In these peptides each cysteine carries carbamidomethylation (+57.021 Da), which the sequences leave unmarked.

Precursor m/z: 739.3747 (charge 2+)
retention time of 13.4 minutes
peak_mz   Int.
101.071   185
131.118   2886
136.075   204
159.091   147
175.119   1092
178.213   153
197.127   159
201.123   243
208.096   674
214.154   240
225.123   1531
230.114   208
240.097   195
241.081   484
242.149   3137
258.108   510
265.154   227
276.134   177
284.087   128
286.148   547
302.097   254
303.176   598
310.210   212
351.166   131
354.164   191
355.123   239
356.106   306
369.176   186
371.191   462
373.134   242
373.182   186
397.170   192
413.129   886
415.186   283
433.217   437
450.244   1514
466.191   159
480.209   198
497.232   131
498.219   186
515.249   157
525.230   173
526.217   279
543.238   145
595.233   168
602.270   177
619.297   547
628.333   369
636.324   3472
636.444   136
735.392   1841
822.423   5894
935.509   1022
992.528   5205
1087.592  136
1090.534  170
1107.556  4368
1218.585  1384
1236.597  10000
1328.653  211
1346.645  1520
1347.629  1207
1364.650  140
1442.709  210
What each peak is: 1236.597 = y10 | 822.423 = y6 | 992.528 = y8 | 1107.556 = y9 | 636.324 = y4 | 242.149 = b2 | 735.392 = y5 | 225.123 = b2-NH3 | 1346.645 = y11-H2O | 450.244 = y3 | 1218.585 = y10-H2O | 1347.629 = y11-NH3 | 175.119 = y1 | 935.509 = y7 | 303.176 = y2 | 286.148 = y2-NH3 | 619.297 = y4-NH3 | 258.108 = int(QE) | 371.191 = b3 | 433.217 = y3-NH3 | 526.217 = b5-NH3 | 302.097 = int(EDG) | 201.123 = int(LS) | 373.134 = int(QED) | 214.154 = a2 | 355.123 = int(QED-H2O) | 230.114 = int(QE-CO) | 240.097 = int(QE-H2O) | 354.164 = b3-NH3 | 101.071 = imm Q | 276.134 = int(FQ) | 525.230 = b5-H2O | 1090.534 = y9-NH3 | 159.091 = imm W | 543.238 = b5 | 1364.650 = y11 | 284.087 = int(EDG-H2O)
First choice: LQEDGLSVWFQR
Confidence: near certain, 99%
PTMs: none; Error: -0.9 ppm; Share of listed intensity explained: 84%; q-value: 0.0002; Measured neutral mass: 1476.735 Da; Order taken from the database: none

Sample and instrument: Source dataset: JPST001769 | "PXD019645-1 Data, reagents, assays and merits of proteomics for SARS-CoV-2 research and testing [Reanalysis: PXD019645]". The sample was digested using trypsin. Data were collected on Orbitrap Fusion Lumos.